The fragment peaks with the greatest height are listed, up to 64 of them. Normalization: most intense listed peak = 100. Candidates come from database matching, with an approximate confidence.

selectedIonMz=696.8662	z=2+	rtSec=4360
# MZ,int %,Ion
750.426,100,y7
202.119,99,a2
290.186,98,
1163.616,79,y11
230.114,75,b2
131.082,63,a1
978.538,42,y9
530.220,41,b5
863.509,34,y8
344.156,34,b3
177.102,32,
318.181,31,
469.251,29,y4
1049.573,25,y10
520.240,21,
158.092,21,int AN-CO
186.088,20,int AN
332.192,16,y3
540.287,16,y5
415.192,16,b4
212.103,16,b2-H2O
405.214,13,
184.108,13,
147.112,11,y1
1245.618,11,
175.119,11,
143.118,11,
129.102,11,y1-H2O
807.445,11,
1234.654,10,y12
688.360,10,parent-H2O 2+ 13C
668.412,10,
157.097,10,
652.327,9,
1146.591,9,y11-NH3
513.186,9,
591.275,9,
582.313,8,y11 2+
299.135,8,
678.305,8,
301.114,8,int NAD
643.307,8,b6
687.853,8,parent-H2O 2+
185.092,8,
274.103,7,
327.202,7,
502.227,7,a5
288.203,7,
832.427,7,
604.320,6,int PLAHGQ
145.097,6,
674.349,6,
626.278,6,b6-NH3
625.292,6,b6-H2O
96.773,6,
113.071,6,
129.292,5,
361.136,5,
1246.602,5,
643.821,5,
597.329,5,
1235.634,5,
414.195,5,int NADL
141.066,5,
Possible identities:
- (+57.02)-TANADLPLAHGQK 40%
Observed mass: 1391.718 Da

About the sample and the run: Cleaved with trypsin. Fragmentation by HCD; spectra measured on Q Exactive.